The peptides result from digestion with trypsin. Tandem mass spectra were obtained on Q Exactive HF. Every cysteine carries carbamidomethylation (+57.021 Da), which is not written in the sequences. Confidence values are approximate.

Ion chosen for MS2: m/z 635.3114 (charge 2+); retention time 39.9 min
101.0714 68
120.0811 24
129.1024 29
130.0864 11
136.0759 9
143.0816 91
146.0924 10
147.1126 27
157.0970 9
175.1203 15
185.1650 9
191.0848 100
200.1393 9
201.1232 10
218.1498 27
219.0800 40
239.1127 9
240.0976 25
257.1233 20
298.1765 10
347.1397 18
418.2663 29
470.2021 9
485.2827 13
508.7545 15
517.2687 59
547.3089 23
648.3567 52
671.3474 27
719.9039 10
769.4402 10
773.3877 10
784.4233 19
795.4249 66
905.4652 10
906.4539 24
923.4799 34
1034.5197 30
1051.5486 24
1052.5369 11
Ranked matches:
- SMQQFTESLAK | 0.99
Modifications: none
Intensity explained: 70%
Backbone bonds with an ion: 8 of 10
Measured neutral mass: 1268.608 Da
Order not fixed by the main ion series: S1-M2, S8-L9
Interpreted peaks:
101.0714 → imm. Q
120.0811 → imm. F
129.1024 → y1-H2O
130.0864 → y1-NH3
147.1126 → y1
191.0848 → a2
200.1393 → y2-H2O
201.1232 → y2-NH3
218.1498 → y2
219.0800 → b2
257.1233 → int(QQ)
347.1397 → b3
418.2663 → y4
517.2687 → y9-H2O++
547.3089 → y5
648.3567 → y6
795.4249 → y7
905.4652 → y8-H2O
906.4539 → y8-NH3
923.4799 → y8
1034.5197 → y9-NH3
1051.5486 → y9